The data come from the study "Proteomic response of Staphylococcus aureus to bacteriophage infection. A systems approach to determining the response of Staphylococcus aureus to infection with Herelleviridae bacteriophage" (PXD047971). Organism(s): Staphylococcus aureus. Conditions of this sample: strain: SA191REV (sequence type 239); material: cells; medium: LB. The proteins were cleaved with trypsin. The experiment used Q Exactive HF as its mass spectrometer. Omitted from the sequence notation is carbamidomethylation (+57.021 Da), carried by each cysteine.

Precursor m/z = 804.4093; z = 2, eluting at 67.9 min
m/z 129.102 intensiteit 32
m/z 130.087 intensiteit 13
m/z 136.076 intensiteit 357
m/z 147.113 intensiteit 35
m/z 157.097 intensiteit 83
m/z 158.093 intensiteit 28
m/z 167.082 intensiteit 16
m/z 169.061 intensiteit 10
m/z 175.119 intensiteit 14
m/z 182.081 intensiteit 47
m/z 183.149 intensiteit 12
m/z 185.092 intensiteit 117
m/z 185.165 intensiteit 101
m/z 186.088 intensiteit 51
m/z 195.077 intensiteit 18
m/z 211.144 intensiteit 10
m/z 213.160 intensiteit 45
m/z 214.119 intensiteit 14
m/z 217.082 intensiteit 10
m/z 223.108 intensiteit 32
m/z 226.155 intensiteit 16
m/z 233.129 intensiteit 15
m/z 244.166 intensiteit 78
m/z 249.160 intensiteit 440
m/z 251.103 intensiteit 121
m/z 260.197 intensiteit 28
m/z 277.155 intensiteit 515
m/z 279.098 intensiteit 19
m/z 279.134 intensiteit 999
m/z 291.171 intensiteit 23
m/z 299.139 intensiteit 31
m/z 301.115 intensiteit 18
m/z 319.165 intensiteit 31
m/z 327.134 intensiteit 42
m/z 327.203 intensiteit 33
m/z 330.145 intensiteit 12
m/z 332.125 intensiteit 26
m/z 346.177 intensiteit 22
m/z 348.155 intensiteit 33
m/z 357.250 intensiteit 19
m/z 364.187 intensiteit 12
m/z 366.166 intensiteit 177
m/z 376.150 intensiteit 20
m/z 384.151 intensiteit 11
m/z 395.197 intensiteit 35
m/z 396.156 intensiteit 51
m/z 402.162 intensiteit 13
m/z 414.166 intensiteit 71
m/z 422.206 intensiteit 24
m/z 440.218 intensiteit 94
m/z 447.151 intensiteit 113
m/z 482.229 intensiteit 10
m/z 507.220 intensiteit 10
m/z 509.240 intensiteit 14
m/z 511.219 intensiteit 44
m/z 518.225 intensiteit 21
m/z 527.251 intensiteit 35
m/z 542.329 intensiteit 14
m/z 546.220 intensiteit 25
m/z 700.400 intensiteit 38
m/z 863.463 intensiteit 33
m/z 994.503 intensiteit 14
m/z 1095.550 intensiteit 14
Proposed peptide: LVNADTMYGTGQLPK
Conf.: high, 98%
Modifications: none | Error: +1.0 ppm | Matched intensity: 19% | Bonds covered: 10 of 14 | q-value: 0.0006 | From protein: Serine--tRNA ligase (serS, P61083) | Position in protein: 199-213 | Specificity: one end was not made by the enzyme
Annotation: 136.08 Y immonium; 185.17 a2; 244.17 y2; 213.16 b2; 700.40 y7; 147.11 y1; 863.46 y8; 327.20 b3; 129.10 y1-H2O; 357.25 y3; 226.16 y2-H2O; 994.50 y9; 1095.55 y10; 542.33 y5; 130.09 y1-NH3